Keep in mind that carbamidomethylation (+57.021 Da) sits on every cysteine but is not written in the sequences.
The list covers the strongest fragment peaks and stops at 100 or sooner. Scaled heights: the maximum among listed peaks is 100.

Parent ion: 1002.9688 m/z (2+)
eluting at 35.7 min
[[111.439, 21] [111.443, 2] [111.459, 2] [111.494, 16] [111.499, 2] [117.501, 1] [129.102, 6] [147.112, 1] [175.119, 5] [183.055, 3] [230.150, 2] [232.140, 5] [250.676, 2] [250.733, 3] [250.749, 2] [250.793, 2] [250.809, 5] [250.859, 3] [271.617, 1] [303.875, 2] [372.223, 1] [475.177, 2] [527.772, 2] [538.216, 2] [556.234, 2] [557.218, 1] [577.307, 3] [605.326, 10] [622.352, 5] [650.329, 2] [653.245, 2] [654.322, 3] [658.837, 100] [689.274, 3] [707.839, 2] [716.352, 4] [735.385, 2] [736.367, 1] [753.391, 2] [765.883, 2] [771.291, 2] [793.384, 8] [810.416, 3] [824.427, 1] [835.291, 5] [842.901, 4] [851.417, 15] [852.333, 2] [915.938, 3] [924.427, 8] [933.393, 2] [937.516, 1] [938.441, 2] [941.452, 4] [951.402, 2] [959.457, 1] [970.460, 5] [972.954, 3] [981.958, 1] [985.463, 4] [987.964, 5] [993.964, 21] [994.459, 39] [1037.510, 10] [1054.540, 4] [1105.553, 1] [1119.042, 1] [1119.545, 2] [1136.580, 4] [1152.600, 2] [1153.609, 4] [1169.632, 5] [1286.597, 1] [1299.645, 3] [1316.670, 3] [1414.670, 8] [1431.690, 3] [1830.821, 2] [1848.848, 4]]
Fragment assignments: y1 +R (175.119), y2 +G (232.140), y5 +PHR (622.352), y6 +M (753.391), y7 +G (810.416), y8 +M (941.452), y9 +I (1054.540), y9^2+ (527.772), y10 +V (1153.609), y10^2+ (577.307), y11 +Y (1316.670), y11^2+ (658.837), y12 +D (1431.690), y12^2+ (716.352), y13^2+ +V (765.883), y15^2+ +NG (851.417), y16^2+ +E (915.938), y17^2+ +S (959.457), b5 (475.177), b7 +VD (689.274), b8 +Y (852.333), b9 +V (951.402), b17 (1830.821), y5-17 (605.326), y6-17 (736.367), y7-17 (793.384), y8-17 (924.427), y9-17 (1037.510), y10-17 (1136.580), y11-17 (1299.645), y11-17^2+ (650.329), y12-17 (1414.670), y12-17^2+ (707.839), y15-17^2+ (842.901), b6-18 (556.234), b6-17 (557.218), b9-18 (933.393), precursor-18^2+ (993.964), precursor-17^2+ (994.459)
Potential peptides:
- SSENGVDYVIMGMPHRGR	99%
Elemental formula: C83H133N27O27S2 | Precursor error: -3.7 ppm | Cleavages seen: 14 of 17 | Source protein: 2-oxoglutarate dehydrogenase complex component E1 (OGDH, Q02218) | Order not fixed by the main ion series: N4-G5, P14-R16

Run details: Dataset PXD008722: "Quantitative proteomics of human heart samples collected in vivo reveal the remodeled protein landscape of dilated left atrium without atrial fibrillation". The sample was sourced from Homo sapiens. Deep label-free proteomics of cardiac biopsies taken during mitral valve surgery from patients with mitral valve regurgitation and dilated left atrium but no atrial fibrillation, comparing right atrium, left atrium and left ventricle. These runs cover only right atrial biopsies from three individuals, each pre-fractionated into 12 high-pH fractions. Sample details: material: right atrium biopsy; clinical group: mitral valve regurgitation; fraction: 9. Protease used: trypsin. Acquisition details: instrument Q Exactive, fragmentation HCD.